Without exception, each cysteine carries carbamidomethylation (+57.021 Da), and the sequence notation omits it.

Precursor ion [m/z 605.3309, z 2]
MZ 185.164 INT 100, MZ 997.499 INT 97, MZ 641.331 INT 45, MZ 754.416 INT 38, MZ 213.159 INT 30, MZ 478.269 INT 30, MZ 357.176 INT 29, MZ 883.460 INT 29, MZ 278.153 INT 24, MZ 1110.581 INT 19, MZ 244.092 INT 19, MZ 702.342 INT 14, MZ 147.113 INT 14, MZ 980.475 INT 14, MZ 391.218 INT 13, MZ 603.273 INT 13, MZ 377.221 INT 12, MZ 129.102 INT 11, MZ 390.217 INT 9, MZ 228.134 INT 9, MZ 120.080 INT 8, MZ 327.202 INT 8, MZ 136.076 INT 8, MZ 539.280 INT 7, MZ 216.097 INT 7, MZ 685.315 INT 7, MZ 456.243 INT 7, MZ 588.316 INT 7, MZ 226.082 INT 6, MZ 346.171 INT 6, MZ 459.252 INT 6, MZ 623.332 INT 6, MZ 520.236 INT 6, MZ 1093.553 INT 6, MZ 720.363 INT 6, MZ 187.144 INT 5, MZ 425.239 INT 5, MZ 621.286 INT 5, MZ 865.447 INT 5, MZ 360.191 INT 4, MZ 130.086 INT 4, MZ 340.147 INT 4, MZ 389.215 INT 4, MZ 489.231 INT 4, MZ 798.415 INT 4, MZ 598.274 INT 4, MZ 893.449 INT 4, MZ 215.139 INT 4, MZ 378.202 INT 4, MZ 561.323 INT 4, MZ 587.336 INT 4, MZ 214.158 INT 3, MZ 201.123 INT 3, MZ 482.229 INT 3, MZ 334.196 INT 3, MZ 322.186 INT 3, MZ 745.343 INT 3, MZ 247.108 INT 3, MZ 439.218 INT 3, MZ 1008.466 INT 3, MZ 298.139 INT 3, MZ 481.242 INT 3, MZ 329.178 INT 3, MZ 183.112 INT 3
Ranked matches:
1. VLNELYTVMK [99%]
PTMs: none
Elemental formula: C55H92N12O16S
Theoretical neutral mass: 1208.6475 Da
Error: -0.2 ppm
Intensity explained: 76%
Bond coverage: 9 of 9
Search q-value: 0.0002
Observed mass: 1208.647 Da
Stretches of unproven order: none
Assignments: 129.102 -> y1-H2O+ | 130.086 -> y1-NH3+ | 136.076 -> imm(Y) | 147.113 -> y1+ | 183.112 -> internal-TV-H2O | 185.164 -> a2+ | 201.123 -> internal-TV | 213.159 -> b2+ | 216.097 -> internal-NE-CO | 226.082 -> internal-NE-H2O | 228.134 -> internal-LN | 244.092 -> internal-NE | 278.153 -> y2+ | 327.202 -> b3+ | 357.176 -> internal-LNE | 360.191 -> y3-NH3+ | 377.221 -> y3+ | 378.202 -> internal-LYT | 439.218 -> b4-NH3+ | 456.243 -> b4+ | 478.269 -> y4+ | 520.236 -> internal-NELY | 641.331 -> y5+ | 754.416 -> y6+ | 865.447 -> y7-H2O+ | 883.460 -> y7+ | 980.475 -> y8-NH3+ | 997.499 -> y8+ | 1093.553 -> y9-NH3+ | 1110.581 -> y9+

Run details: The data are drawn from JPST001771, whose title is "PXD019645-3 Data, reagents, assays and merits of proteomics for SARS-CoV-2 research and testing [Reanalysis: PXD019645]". Sample conditions: material: cells. The proteins underwent trypsin digestion. Tandem mass spectra were obtained on Orbitrap Fusion Lumos.